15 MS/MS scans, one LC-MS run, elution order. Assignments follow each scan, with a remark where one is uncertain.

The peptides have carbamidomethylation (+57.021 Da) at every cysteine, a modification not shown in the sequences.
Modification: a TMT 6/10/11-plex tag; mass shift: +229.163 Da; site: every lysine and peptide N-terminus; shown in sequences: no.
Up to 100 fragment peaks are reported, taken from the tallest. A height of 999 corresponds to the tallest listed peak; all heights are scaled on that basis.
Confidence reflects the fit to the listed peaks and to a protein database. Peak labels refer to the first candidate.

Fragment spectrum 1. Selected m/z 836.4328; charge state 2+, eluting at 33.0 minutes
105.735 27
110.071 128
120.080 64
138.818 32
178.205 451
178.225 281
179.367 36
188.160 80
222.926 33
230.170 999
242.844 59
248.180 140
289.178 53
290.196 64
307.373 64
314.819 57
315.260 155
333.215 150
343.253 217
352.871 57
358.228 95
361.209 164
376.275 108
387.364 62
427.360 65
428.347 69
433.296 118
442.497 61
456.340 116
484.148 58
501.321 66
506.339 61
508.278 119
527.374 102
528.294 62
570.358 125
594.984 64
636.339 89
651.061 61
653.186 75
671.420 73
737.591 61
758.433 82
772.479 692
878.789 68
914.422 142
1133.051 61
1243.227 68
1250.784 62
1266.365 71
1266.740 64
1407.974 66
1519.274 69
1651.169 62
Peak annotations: y1 at 376.275, y2 at 433.296, y3 at 570.358, y5 at 758.433, b1 at 361.209, b2 at 508.278, b3 at 636.339, b5 at 914.422, a1 at 333.215, imm(H) at 110.071, imm(F) at 120.080, tag ion at 230.170
Leading candidate: MFQYDSTHGK
Certainty: 99%
Backbone bonds with an ion: 7 of 9; Precursor neutral mass: 1670.851 Da; Order not fixed by the main ion series: Y4-D5, S6-T7

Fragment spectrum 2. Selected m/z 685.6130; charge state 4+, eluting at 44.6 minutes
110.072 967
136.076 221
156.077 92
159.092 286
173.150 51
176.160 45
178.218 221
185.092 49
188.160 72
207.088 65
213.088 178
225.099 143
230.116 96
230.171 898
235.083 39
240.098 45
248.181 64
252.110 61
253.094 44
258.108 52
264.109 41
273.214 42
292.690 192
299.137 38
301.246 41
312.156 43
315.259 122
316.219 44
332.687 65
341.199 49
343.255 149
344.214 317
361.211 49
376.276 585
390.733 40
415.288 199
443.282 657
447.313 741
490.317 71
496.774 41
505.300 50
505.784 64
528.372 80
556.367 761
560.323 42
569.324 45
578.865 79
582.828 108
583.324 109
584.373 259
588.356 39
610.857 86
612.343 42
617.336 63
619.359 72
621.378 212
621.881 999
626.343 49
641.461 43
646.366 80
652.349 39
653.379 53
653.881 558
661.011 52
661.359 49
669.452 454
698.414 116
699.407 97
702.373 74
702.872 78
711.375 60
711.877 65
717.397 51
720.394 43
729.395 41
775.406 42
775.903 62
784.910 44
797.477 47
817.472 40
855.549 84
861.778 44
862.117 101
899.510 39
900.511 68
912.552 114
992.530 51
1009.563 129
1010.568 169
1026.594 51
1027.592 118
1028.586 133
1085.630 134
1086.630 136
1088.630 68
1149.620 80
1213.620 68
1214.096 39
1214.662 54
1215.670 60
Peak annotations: y1 at 376.276, y2 at 447.313, y3 at 584.373, y3(2+) at 292.690, y4 at 698.414, y5 at 797.477, y7 at 1009.563, b1 at 344.214, b2 at 443.282, b3 at 556.367, b4 at 669.452, b6 at 912.552, b8(2+) at 582.828, b9(2+) at 626.343, y4-17(2+) at 341.199, y5-17(2+) at 390.733, y7-17 at 992.530, y7-17(2+) at 496.774, b9-18(2+) at 617.336, b11-18(2+) at 711.375, b12-18(2+) at 775.406, a1 at 316.219, a2 at 415.288, a3 at 528.372, int. PD-28 at 185.092, int. HS-18 at 207.088, int. PD at 213.088, int. HS at 225.099, int. TQ at 230.116, int. NH at 252.110, int. N[Deamidated]H at 253.094, int. PDV at 312.156, imm(H) at 110.072, imm(Y) at 136.076, imm(W) at 159.092, tag ion at 230.171, b11-18(2+) isotope at 711.877, b12-18(2+) isotope at 775.903
Leading candidate: NVIIWGN[Deamidated]HSSTQYPDVNHAK
Certainty: 85%
Backbone bonds with an ion: 13 of 19; Precursor neutral mass: 2738.423 Da; Order not fixed by the main ion series: W5-G6, N7-H8, S10-Y13, P14-D15

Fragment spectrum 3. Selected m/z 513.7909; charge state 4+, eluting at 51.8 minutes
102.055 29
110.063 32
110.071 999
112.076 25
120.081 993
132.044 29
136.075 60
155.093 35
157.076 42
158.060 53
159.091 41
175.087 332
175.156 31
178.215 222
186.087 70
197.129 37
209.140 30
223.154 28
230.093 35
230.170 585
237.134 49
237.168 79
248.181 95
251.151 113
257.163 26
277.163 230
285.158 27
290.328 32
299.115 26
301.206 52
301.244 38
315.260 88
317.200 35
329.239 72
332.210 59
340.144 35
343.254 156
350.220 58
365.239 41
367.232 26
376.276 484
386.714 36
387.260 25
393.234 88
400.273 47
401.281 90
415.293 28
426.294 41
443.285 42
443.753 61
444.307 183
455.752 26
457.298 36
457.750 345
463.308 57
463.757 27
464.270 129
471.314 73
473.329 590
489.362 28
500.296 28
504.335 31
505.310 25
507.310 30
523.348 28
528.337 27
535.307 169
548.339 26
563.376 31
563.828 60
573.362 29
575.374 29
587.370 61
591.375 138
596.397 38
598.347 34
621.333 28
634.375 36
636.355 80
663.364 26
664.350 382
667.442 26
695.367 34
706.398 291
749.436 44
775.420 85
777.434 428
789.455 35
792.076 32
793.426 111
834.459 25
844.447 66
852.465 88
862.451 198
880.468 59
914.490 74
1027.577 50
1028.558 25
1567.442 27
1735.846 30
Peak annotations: y1 at 376.276, y2 at 473.329, y2(2+) at 237.168, y3 at 587.370, y5(2+) at 463.757, b1 at 393.234, b2 at 464.270, b3 at 535.307, b4 at 664.350, b5 at 777.434, b6 at 914.490, b6(2+) at 457.750, b7 at 1027.577, b8(2+) at 563.828, y4-17(2+) at 386.714, a1 at 365.239, a3 at 507.310, a4 at 636.355, a5 at 749.436, int. HLV at 350.220, imm(E) at 102.055, imm(H) at 110.071, imm(Y) at 136.075, imm(W) at 159.091, tag ion at 230.170
Leading candidate: YAAELHLVHW[Oxidation]NPK
Certainty: 75%
Precursor neutral mass: 2051.134 Da

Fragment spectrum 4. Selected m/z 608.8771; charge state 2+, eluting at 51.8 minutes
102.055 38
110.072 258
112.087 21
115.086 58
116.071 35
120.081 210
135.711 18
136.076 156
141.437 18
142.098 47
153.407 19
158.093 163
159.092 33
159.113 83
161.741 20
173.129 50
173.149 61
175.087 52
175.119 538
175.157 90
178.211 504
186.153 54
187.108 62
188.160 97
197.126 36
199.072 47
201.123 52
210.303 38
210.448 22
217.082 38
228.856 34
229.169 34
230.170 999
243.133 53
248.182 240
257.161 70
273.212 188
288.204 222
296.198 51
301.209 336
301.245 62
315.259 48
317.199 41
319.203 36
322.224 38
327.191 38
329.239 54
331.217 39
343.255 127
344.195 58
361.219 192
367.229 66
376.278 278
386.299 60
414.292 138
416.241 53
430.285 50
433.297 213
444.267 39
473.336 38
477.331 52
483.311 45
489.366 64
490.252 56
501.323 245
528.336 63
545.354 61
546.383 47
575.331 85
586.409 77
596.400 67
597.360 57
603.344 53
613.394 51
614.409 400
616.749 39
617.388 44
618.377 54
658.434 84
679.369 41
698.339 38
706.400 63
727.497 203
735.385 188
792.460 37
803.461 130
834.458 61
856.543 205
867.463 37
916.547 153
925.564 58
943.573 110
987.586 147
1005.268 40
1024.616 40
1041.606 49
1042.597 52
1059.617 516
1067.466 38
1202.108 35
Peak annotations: y1 at 175.119, y3 at 361.219, y5 at 603.344, y7 at 803.461, y8 at 916.547, b1 at 301.209, b2 at 414.292, b3 at 501.323, b4 at 614.409, b5 at 727.497, b6 at 856.543, b7 at 943.573, y1-17 at 158.093, y2-17 at 257.161, y3-17 at 344.195, b3-18 at 483.311, b4-18 at 596.400, b7-18 at 925.564, b8-18 at 1024.616, a1 at 273.212, a2 at 386.299, a3 at 473.336, a4 at 586.409, imm(E) at 102.055, imm(R-17) at 112.087, tag ion at 230.170
Leading candidate: AISLIESVR
Certainty: 99%
Backbone bonds with an ion: 8 of 8; Precursor neutral mass: 1215.740 Da; Order not fixed by the main ion series: none

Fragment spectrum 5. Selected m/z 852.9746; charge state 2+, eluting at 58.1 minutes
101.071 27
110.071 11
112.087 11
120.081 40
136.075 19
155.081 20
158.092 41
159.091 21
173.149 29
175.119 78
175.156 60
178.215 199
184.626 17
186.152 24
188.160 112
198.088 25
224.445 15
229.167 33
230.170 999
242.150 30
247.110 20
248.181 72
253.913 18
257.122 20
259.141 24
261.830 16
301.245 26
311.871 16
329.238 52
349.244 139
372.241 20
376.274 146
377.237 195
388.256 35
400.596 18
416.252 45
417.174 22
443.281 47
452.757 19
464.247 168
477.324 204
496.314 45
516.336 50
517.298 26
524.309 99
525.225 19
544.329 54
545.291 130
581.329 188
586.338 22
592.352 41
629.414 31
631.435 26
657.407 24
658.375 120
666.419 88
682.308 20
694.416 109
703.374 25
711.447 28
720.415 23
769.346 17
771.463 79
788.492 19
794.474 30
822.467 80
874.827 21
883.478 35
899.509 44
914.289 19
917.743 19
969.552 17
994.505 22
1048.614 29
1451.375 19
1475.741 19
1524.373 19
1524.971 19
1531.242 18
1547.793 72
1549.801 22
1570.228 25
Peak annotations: y1 at 376.274, y2 at 477.324, y3 at 592.352, y4 at 720.415, y5 at 883.478, b1 at 377.237, b2 at 524.309, b3 at 581.329, b4 at 694.416, b5 at 822.467, y4-17 at 703.374, y6-17 at 994.505, a1 at 349.244, a2 at 496.314, a4 at 666.419, a5 at 794.474, imm(Q) at 101.071, imm(F) at 120.081, imm(Y) at 136.075, tag ion at 230.170
Leading candidate: FFGLQYQDTK
Certainty: 99%
Backbone bonds with an ion: 9 of 9; Precursor neutral mass: 1703.935 Da; Order not fixed by the main ion series: none

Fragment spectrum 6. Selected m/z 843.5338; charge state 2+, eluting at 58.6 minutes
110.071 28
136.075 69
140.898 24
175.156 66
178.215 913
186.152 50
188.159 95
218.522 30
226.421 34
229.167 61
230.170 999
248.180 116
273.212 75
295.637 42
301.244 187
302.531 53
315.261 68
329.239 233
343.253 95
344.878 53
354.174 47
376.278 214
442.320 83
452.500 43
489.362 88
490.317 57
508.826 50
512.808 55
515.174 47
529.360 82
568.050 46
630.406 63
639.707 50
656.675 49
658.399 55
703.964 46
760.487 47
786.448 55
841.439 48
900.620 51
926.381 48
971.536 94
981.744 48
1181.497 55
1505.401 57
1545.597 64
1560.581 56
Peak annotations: y1 at 376.278, y2 at 489.362, y6 at 900.620, b1 at 329.239, b2 at 442.320, b3 at 529.360, b4 at 658.399, b5 at 786.448, b7 at 971.536, a1 at 301.244, a4 at 630.406, tag ion at 230.170
Leading candidate: VLSEQQGLLLK
Certainty: 99%
Backbone bonds with an ion: 8 of 10; Precursor neutral mass: 1685.053 Da; Order not fixed by the main ion series: Q6-G7

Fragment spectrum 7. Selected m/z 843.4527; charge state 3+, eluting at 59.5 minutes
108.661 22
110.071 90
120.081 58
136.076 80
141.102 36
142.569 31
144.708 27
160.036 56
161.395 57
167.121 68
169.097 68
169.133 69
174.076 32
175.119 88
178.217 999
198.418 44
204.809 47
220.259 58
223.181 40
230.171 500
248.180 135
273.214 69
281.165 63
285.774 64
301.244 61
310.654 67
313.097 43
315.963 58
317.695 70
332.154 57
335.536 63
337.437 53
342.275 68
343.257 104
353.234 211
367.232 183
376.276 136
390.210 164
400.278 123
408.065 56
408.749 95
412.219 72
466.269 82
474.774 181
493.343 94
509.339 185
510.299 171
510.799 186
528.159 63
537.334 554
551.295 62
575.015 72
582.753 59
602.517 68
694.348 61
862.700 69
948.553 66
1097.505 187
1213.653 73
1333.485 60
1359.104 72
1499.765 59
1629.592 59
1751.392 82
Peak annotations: y1 at 175.119, y3 at 390.210, y9 at 1097.505, b1 at 343.257, b2 at 400.278, b3 at 537.334, b4(2+) at 317.695, b5(2+) at 367.232, b7 at 948.553, b7(2+) at 474.774, b8(2+) at 510.299, b6-18(2+) at 408.749, b7-17(2+) at 466.269, a3 at 509.339, int. PVTN at 412.219, imm(H) at 110.071, imm(F) at 120.081, imm(Y) at 136.076, tag ion at 230.171, b8(2+) isotope at 510.799
Leading candidate: LGHPVTNAVITVPAYFNDSQR
Certainty: 99%
Backbone bonds with an ion: 10 of 20; Precursor neutral mass: 2527.336 Da; Order not fixed by the main ion series: T6-N7, V9-V12, P13-D18, S19-Q20

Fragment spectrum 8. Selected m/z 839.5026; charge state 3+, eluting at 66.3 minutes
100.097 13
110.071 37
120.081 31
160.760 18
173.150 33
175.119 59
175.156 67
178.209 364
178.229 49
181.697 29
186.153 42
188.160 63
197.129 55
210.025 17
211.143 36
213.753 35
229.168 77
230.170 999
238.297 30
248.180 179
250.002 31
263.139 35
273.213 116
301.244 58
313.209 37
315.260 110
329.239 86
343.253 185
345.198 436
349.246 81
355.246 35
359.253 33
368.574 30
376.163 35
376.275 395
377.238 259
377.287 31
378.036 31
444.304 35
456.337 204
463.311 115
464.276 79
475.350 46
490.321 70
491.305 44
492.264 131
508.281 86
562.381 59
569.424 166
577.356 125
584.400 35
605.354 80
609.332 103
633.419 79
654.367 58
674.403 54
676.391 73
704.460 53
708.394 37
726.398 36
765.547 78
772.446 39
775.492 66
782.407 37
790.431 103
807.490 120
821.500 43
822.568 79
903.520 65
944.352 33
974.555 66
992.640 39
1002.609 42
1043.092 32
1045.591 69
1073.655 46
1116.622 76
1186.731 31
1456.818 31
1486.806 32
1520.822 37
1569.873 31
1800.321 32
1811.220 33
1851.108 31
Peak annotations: y1 at 175.119, b1 at 345.198, b2 at 492.264, b3 at 605.354, b4 at 676.391, b6 at 790.431, b7 at 903.520, b8 at 974.555, b9 at 1045.591, b10 at 1116.622, b13-18(2+) at 821.500, a2 at 464.276, a3 at 577.356, imm(F) at 120.081, tag ion at 230.170
Leading candidate: DFLAGGIAAAVSKTAVAPIER with an M+1 precursor
Certainty: 90%
Backbone bonds with an ion: 10 of 20; Precursor neutral mass: 2515.486 Da (M+1 peak); Order not fixed by the main ion series: V11-E20

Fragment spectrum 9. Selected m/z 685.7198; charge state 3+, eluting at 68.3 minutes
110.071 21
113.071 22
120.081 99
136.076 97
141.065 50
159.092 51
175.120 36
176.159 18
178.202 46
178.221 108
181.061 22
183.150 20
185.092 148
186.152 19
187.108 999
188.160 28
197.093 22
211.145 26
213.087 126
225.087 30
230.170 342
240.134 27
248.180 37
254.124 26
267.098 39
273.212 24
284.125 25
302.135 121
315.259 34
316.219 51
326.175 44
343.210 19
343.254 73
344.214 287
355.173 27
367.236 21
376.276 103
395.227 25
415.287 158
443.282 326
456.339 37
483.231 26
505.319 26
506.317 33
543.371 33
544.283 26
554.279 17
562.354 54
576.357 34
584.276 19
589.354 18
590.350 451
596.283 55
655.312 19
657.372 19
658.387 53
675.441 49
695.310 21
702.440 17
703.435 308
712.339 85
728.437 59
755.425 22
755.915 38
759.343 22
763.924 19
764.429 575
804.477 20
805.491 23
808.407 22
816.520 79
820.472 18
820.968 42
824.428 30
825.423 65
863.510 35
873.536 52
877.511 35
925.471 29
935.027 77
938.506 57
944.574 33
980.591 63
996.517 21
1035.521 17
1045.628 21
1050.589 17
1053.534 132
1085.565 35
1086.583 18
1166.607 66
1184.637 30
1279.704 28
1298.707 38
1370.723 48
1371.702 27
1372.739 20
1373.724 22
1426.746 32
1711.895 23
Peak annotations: y2 at 187.108, y3 at 302.135, b1 at 344.214, b2 at 443.282, b3 at 590.350, b4 at 703.435, b5 at 816.520, b6 at 873.536, b7 at 944.574, b8 at 1045.628, b10(2+) at 658.387, b12(2+) at 764.429, b13(2+) at 820.968, b14(2+) at 877.511, b15(2+) at 935.027, y3-18 at 284.125, b12-18(2+) at 755.425, b12-17(2+) at 755.915, a1 at 316.219, a2 at 415.287, a3 at 562.354, a4 at 675.441, int. PD-28 at 185.092, int. PD at 213.087, int. NRPD at 483.231, int. PDIID at 554.279, imm(F) at 120.081, tag ion at 230.170
Leading candidate: NVFIIGATNRPDIIDPA
Certainty: 99%
Backbone bonds with an ion: 13 of 16; Precursor neutral mass: 2054.138 Da; Order not fixed by the main ion series: N9-R10, P11-D12, P16-A17

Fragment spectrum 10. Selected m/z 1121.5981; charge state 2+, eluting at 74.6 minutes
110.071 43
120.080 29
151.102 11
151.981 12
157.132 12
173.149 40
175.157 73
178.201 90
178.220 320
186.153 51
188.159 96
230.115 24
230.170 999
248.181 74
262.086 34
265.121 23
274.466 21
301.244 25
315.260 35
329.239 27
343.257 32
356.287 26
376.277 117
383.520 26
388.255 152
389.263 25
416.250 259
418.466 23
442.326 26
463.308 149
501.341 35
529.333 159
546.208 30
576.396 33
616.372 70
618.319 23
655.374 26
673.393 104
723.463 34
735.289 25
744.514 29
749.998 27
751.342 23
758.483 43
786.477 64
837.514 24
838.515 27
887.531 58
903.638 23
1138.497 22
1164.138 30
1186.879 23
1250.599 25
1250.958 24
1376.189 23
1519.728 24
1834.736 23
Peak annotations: y1 at 376.277, y2 at 463.308, y3 at 576.396, y4 at 723.463, y5 at 837.514, b1 at 416.250, b2 at 529.333, b3 at 616.372, b4 at 673.393, b5 at 786.477, b6 at 887.531, b11 at 1519.728, b4-18 at 655.374, a1 at 388.255, a2 at 501.341, a5 at 758.483, imm(F) at 120.080, tag ion at 230.170
Leading candidate: WLSGLTCTEQNFISK
Certainty: 99%
Backbone bonds with an ion: 11 of 14; Precursor neutral mass: 2241.182 Da; Order not fixed by the main ion series: C7-Q10

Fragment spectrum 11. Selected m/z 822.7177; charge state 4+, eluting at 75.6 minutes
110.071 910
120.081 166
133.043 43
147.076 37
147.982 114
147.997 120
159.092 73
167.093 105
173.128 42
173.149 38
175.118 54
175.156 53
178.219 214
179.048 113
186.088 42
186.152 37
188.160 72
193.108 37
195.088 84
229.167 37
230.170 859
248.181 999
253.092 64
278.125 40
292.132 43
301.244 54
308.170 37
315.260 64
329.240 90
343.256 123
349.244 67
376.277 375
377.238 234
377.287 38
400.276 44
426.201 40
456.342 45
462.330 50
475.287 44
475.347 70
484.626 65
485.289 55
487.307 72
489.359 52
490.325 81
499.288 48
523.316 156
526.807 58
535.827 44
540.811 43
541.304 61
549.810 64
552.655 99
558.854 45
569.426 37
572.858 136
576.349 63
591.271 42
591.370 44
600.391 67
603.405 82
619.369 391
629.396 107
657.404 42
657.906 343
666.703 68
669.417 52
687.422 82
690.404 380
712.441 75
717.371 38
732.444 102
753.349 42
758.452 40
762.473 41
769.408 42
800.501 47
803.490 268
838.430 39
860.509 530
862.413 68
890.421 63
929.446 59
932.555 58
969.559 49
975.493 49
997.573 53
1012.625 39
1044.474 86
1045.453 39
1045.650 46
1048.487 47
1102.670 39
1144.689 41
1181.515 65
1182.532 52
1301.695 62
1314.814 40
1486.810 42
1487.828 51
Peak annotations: y1 at 376.277, y2 at 475.347, y3 at 603.405, y4 at 732.444, y6 at 932.555, y8 at 1102.670, b5 at 1045.650, b5(2+) at 523.316, b6 at 1144.689, b6(2+) at 572.858, b7(2+) at 629.396, b8 at 1314.814, b8(2+) at 657.906, b9(3+) at 484.626, b11(3+) at 552.655, b14(3+) at 666.703, int. LGH at 308.170, imm(H) at 110.071, imm(F) at 120.081, tag ion at 230.170
Leading candidate: KTVEEVLGHFGVNESTGLSLEQVK
Certainty: 99%
Backbone bonds with an ion: 13 of 23; Precursor neutral mass: 3286.842 Da; Order not fixed by the main ion series: K1-E5, F10-G11, V12-E14, S15-T16, G17-L18, S19-L20

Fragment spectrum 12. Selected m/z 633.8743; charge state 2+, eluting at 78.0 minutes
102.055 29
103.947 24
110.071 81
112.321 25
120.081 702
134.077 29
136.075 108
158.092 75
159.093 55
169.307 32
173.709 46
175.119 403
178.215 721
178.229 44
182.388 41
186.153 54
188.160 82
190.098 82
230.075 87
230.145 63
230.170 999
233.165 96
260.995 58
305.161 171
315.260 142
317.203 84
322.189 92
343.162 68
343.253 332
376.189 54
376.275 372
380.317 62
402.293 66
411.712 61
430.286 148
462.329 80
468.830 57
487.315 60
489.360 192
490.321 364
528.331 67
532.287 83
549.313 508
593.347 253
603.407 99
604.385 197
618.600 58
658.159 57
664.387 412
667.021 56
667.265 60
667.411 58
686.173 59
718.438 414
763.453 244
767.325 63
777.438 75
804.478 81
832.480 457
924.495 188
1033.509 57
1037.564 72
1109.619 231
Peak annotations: y1 at 175.119, y2 at 322.189, y4 at 549.313, y6 at 777.438, y7 at 924.495, b1 at 343.253, b2 at 490.321, b3 at 603.407, b4 at 718.438, b5 at 832.480, y1-17 at 158.092, y2-17 at 305.161, y4-17 at 532.287, a1 at 315.260, a2 at 462.329, a5 at 804.478, int. DN at 230.075, int. IDN at 343.162, int. FID at 376.189, imm(F) at 120.081, tag ion at 230.170
Leading candidate: LFIDNIFR
Certainty: 99%
Backbone bonds with an ion: 7 of 7; Precursor neutral mass: 1265.734 Da; Order not fixed by the main ion series: none

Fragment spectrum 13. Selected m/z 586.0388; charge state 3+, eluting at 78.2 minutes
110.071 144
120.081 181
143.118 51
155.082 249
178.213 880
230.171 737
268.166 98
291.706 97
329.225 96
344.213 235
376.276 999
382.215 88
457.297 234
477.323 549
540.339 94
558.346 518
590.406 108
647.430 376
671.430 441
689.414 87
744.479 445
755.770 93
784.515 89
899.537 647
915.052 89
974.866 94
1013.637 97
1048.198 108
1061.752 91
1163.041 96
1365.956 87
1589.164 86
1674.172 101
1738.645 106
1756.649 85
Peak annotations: y1 at 376.276, y2 at 477.323, y3 at 590.406, y4 at 647.430, y5 at 744.479, b1 at 344.213, b2 at 457.297, b3 at 558.346, b4 at 671.430, b5 at 784.515, b6 at 899.537, b3-18 at 540.339, int. PG at 155.082, int. LPG at 268.166, tag ion at 230.171
Leading candidate: NLTLIDLPGITK
Certainty: 99%
Backbone bonds with an ion: 11 of 11; Precursor neutral mass: 1755.095 Da; Order not fixed by the main ion series: none

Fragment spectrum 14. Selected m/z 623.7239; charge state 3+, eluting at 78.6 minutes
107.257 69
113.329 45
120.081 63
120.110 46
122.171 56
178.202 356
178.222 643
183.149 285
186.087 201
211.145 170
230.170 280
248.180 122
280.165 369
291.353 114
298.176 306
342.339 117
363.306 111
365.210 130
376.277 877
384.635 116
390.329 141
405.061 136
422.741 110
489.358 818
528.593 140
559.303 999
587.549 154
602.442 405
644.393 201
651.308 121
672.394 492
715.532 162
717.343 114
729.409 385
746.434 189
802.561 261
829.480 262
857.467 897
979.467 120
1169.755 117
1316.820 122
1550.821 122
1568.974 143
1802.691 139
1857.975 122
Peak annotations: y1 at 376.277, y2 at 489.358, y3 at 602.442, y4 at 715.532, y5 at 802.561, b5 at 559.303, b6 at 672.394, b7 at 729.409, b8 at 857.467, a6 at 644.393, int. PL-28 at 183.149, int. GQ at 186.087, int. PL at 211.145, int. PLS-18 at 280.165, int. PLS at 298.176, tag ion at 230.170
Leading candidate: GASGGIGQPLSLLLK
Certainty: 99%
Backbone bonds with an ion: 9 of 14; Precursor neutral mass: 1868.150 Da; Order not fixed by the main ion series: G1-G5, P9-L10

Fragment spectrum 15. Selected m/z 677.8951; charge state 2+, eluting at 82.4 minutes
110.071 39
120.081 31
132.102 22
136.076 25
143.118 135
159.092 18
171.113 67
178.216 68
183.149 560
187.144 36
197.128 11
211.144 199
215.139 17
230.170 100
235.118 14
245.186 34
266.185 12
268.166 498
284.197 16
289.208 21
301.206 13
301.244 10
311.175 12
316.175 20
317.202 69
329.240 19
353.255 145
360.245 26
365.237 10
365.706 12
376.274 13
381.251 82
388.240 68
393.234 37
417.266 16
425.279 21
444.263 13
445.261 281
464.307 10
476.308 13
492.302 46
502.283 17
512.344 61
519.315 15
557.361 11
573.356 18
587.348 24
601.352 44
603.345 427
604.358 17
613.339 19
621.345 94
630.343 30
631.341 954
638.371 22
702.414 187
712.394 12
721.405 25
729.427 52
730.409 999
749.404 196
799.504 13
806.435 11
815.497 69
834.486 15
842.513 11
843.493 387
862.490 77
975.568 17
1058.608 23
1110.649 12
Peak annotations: b1 at 393.234, b2 at 492.302, b3 at 621.345, b4 at 749.404, b5 at 862.490, b6 at 975.568, b7-18 at 1058.608, a1 at 365.237, a2 at 464.307, a4 at 721.405, imm(F) at 120.081, imm(Y) at 136.076, tag ion at 230.170
Leading candidate: YVEQLLTLF
Certainty: 60%
Precursor neutral mass: 1353.776 Da

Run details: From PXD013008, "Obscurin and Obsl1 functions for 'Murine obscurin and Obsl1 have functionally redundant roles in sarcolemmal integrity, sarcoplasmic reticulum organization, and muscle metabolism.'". Sample origin: Mus musculus. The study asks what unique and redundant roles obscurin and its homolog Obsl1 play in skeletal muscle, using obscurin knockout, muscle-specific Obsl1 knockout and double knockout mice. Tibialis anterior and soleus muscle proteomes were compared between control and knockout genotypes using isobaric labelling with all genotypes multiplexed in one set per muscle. Sample details: run type: fraction series; material: soleus muscle. Digestion enzyme: trypsin. Data were collected with HCD fragmentation on LTQ Orbitrap Elite.